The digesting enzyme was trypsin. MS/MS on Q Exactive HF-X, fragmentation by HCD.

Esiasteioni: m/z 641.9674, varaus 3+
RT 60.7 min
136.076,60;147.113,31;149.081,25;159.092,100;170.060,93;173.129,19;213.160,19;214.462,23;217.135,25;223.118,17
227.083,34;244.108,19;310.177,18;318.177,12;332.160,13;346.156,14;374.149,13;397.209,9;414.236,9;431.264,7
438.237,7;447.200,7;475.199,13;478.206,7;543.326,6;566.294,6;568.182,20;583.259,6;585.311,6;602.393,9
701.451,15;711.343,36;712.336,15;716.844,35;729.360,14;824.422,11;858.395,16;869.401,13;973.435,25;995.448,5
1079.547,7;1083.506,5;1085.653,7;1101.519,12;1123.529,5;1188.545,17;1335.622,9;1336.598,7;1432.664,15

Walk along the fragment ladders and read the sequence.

With m/z 641.9674 and charge 3+, the precursor has a neutral mass of 1922.880 Da.

Series: y; read from: C-terminus; start: water plus a proton (19.018):
y1 147.113: +128.095 = K
y2 310.177: +163.064 = Y
y3 438.237: +128.060 = Q
y4 566.294: +128.057 = Q
y5 729.360: +163.066 = Y
y6 858.395: +129.035 = E
y7 973.435: +115.040 = D
y8 1101.519: +128.084 = K
y9 1188.545: +87.026 = S
y10 1335.622: +147.077 = F
y11 1432.664: +97.042 = P
From the final y ion to the full peptide (MH+): 491.22 = unidentified residues

That gives [gap 491.22]PFSKDEYQQYK; these steps do not settle the rest.

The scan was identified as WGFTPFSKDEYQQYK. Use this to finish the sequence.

491.22 Da is WGFT, whose residues add up to 491.217.
The whole peptide comes to 1922.884 Da, against 1922.880 measured.

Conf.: 0.99
Assignments:
136.076 → imm(Y)
147.113 → y1
159.092 → imm(W)
244.108 → b2
310.177 → y2
332.160 → internal PFS
438.237 → y3
478.206 → y7-H2O++
566.294 → y4
712.336 → y5-NH3
716.844 → y11++
729.360 → y5
858.395 → y6
869.401 → y14++
973.435 → y7
1083.506 → y8-H2O
1101.519 → y8
1188.545 → y9
1335.622 → y10
1432.664 → y11